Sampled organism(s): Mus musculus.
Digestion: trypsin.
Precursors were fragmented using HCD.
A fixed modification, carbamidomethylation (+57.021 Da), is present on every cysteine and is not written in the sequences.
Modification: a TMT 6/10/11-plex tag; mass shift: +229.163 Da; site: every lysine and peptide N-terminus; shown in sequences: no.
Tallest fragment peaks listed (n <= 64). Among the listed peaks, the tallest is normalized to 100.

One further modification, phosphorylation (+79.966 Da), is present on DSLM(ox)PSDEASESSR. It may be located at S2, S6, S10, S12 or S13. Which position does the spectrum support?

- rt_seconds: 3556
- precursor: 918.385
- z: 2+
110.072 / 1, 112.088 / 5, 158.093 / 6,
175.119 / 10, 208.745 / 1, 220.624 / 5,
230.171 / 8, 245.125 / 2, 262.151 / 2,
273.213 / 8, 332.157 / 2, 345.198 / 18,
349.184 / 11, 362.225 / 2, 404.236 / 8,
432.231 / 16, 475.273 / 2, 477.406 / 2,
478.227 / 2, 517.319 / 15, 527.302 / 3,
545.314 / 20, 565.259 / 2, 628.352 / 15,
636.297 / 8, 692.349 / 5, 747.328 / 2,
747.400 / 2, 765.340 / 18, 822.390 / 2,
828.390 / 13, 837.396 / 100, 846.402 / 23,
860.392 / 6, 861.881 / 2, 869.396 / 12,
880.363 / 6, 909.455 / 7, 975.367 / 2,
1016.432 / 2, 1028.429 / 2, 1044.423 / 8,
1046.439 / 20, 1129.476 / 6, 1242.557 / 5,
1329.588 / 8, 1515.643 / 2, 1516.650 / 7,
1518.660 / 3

Judged by b2 at 432.231, b3 at 545.314 and b4 at 692.349, the fit is to S6 and not to S2. Agreement with y6 at 636.297, y7 at 765.340 and y8 at 880.363 is found for S6 but not for S10. The site that agrees with y3 at 349.184, y6 at 636.297 and y7 at 765.340 is S6 and not S12. The site is S6, that is, DSLM(ox)PS(ph)DEASESSR.

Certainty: 99%
Fragment matches: 112.088 immonium R-NH3; 158.093 y1-NH3; 175.119 y1; 230.171 intact tag; 245.125 y2-NH3; 262.151 y2; 332.157 y3-NH3; 345.198 b1; 349.184 y3; 404.236 a2; 432.231 b2; 478.227 y4; 517.319 a3; 527.302 b3-H2O; 545.314 b3; 565.259 y5; 628.352 b4-CH4SO; 636.297 y6; 692.349 b4; 747.328 y7-H2O; 765.340 y7; 869.396 prec-H3PO4²⁺; 880.363 y8; 1046.439 y10-H3PO4